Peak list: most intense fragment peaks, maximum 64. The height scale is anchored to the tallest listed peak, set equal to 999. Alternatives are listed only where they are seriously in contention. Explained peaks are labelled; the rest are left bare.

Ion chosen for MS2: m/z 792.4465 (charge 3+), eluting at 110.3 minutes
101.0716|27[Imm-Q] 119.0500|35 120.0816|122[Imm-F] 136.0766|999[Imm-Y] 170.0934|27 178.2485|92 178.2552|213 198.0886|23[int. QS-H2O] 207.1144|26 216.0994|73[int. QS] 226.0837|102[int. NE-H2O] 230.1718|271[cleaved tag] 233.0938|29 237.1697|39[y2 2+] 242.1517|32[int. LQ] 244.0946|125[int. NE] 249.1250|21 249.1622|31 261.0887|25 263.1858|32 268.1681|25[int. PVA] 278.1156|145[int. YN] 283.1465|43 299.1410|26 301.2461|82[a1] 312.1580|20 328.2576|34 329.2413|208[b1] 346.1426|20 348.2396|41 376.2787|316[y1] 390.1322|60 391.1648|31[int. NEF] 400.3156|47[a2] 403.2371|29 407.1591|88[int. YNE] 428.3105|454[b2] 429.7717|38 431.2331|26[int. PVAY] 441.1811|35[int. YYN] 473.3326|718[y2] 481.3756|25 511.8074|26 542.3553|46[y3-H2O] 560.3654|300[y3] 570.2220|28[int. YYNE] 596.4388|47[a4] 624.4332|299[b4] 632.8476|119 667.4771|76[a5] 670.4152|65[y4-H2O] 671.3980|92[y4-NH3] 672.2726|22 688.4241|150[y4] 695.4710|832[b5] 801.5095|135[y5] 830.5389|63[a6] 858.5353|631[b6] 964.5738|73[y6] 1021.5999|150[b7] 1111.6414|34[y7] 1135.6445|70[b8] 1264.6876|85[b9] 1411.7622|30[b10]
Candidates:
1. (tmt)-VVPVAYYNEFYLQSPK(tmt) (very strong, 99%)
Molecular formula: C109[13C]8H173N21[15N]2O29
Theoretical neutral mass: 2374.2979 Da
Precursor mass error: +8.3 ppm
Explained intensity: 87%
Measured neutral mass: 2374.318 Da
Residues the ladder does not order: P3-V4

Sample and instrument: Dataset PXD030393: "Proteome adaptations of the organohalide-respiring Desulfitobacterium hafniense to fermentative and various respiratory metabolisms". Species: Desulfitobacterium hafniense DCB-2. The enzyme used for digestion was trypsin. Fragment spectra were generated by HCD and measured on Orbitrap Fusion Lumos.